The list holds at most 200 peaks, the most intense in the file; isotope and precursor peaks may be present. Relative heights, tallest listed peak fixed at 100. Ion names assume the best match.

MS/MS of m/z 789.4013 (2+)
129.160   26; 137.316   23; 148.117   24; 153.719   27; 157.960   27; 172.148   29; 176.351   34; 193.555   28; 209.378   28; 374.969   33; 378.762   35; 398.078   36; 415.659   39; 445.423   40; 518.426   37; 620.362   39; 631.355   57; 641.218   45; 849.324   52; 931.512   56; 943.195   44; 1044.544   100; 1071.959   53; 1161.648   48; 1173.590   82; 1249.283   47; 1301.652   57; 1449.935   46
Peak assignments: y5+ 631.355 | y9+ 1044.544 | y10+ 1173.590 | y11+ 1301.652
Best candidate: YLQENGIESHFIK - 0.90
Modifications: none
Elemental formula: C72H108N18O22
Calculated monoisotopic mass: 1576.7886 Da
Intensity explained: 25%
Bond coverage: 4 of 12
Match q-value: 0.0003
Organism: Staphylococcus aureus
Order not shown by the fragments: Y1-L2, N5-E8, S9-K13

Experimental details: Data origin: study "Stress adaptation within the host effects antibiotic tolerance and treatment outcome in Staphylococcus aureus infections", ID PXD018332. The sample was sourced from Staphylococcus aureus. Recorded for this sample: extract: insoluble protein fraction, trypsin digest. Cleavage enzyme: trypsin. The instrument in this experiment was Q Exactive.